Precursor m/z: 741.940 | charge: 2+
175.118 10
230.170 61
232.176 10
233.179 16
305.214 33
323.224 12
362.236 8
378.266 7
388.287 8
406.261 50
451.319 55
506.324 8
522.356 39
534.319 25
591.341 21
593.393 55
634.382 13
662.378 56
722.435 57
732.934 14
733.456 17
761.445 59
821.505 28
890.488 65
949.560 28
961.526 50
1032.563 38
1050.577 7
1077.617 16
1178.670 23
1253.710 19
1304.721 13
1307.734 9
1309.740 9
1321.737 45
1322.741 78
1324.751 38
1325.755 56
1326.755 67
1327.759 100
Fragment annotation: b(6) 890.488, b(5) 761.445, y(4) 722.435, b(4) 662.378, y(1) 451.319, y(3) 593.393, b(1) 406.261, b(7) 961.526, y(2) 522.356, b(8) 1032.563, whole tag 305.214, y(7) 949.560, y(5) 821.505, b(2) 534.319, b(3) 591.341, a(5) 733.456, y(8) 1077.617, precursor-18^2 732.934, a(4) 634.382, a(2) 506.324, a(1) 378.266
Candidates, best first:
1. [+304.2071]-TQGAVEAAK[+304.2071]: near certain
Mods: a TMTpro tag on the N-terminus and a TMTpro tag on K9; Calculated monoisotopic mass: 1481.8699 Da; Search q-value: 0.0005; Neutral mass: 1481.865 Da; Order taken from the database: none

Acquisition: The sample material stems from Homo sapiens. The proteins had been digested by trypsin. The spectra come from Orbitrap Exploris 480, and fragmentation was by HCD.